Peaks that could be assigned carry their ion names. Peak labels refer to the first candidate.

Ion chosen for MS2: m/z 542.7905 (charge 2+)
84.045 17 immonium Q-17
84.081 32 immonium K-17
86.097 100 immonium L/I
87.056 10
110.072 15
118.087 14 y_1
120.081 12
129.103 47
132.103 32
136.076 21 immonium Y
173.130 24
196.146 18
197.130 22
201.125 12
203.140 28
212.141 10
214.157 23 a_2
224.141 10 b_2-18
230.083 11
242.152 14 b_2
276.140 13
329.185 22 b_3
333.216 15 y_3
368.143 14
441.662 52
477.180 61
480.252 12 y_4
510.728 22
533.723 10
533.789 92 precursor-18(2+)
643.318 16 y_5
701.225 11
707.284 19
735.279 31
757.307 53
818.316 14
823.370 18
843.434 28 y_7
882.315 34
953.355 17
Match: QLSLYM[Oxidation]KSV
Probability: 99%
Elemental formula: C48H81N11O15S
Calculated monoisotopic mass: 1083.5634 Da
Mass error: +2.8 ppm
Bonds covered: 6 of 8
Measured neutral mass: 1083.566 Da
Order taken from the database: Q1-L2, K7-S8

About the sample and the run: Sample origin: Homo sapiens. Data were acquired on peptides that had not been treated with a protease. Spectra were acquired by HCD fragmentation; the instrument was Orbitrap Fusion.